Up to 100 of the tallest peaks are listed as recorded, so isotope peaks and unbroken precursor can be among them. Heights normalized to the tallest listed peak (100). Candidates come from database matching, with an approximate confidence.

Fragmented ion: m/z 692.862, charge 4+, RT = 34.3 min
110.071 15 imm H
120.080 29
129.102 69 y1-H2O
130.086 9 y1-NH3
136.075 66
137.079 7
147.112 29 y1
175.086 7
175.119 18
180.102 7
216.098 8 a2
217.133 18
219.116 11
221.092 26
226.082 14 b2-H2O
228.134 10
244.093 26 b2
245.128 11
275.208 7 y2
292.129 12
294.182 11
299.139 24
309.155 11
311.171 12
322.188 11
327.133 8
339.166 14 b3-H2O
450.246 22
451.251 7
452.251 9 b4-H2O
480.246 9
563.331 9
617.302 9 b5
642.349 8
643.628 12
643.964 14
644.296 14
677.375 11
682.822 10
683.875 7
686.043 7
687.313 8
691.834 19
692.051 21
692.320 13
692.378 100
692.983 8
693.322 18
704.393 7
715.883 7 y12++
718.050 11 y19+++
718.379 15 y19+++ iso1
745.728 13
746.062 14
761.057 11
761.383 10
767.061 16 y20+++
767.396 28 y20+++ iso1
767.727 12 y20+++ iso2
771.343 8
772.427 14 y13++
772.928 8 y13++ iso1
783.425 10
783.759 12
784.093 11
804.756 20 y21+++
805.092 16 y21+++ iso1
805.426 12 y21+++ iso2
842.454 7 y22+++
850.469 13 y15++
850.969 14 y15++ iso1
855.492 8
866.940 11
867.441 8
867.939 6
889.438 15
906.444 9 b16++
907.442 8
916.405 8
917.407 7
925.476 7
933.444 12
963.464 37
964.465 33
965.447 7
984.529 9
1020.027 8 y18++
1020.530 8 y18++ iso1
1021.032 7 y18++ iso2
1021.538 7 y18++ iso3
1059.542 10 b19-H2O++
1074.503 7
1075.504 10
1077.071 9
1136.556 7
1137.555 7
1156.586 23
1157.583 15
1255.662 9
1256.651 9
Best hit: ENILM(+15.99)LDSHGVITTDRPNLTEQKK - 0.99
PTMs: oxidation on M5
Molecular formula: C117H198N34O41S
Calculated monoisotopic mass: 2767.4174 Da
Cleavages seen: 11 of 23
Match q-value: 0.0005
Order taken from the database: E1-N2, D7-H9, G10-V11, T13-R16, P17-Q22

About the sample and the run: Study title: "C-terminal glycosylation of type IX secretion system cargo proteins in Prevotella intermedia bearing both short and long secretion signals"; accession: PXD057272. Sample species: Prevotella intermedia ATCC 25611 = DSM 20706. Anaerobic culture 24 h; membrane, vesicle and culture fluid fractions; partial TFMS deglycosylation; SDS-PAGE into 12 gel segments, in-gel trypsin digestion; nanoLC-MS/MS on Orbitrap Fusion Lumos with FAIMS (-25/-45 V), HCD and targeted CID. Sample details: strain: ATCC 25611; medium: brain-heart infusion and tryptic soy broth with hemin, vitamin K and cysteine; time: 24 h growth. The proteins had been digested by trypsin. The data come from Orbitrap Fusion Lumos.